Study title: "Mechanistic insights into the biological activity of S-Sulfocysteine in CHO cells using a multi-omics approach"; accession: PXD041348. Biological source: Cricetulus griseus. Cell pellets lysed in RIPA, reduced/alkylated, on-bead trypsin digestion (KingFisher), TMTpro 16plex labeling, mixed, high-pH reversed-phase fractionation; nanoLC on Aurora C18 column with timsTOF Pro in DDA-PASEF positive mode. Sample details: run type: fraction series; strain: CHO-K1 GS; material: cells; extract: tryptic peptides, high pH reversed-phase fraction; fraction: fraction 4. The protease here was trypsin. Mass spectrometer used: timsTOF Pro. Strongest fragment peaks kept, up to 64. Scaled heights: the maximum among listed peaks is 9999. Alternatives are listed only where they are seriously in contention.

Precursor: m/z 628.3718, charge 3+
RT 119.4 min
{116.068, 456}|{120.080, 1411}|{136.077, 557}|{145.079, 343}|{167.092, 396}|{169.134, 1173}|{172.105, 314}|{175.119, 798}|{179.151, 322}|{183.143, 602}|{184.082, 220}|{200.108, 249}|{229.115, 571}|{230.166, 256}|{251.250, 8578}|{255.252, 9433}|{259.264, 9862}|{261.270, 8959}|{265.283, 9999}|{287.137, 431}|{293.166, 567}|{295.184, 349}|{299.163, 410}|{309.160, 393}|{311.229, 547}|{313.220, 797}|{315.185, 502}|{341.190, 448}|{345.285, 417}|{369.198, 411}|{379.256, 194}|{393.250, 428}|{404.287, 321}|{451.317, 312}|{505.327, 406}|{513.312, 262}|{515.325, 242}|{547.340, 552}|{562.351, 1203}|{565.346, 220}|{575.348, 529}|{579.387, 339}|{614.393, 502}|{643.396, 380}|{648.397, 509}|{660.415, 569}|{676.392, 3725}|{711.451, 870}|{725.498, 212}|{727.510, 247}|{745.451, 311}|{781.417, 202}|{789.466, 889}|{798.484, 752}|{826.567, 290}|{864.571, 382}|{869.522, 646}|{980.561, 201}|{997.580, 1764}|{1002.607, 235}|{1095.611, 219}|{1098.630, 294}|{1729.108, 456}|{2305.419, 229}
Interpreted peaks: [(676.392, "b4"), (997.580, "y10"), (562.351, "b3"), (711.451, "y7"), (175.119, "y1"), (798.484, "y8"), (869.522, "y9"), (648.397, "a4"), (614.393, "y6"), (505.327, "b2"), (404.287, "b1"), (515.325, "y5"), (980.561, "y10-NH3")]
Possible sequences:
* [TMTpro]-VTGNPLQASPVALGVR, 0.90
PTMs: a TMTpro tag on the N-terminus; Calculated mass: 1882.0961 Da; Precursor error: -1.3 ppm; Share of listed intensity explained: 15%; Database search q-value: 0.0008; Precursor neutral mass: 1882.094 Da; Residues whose order the peaks leave open: P5-L6, A12-V15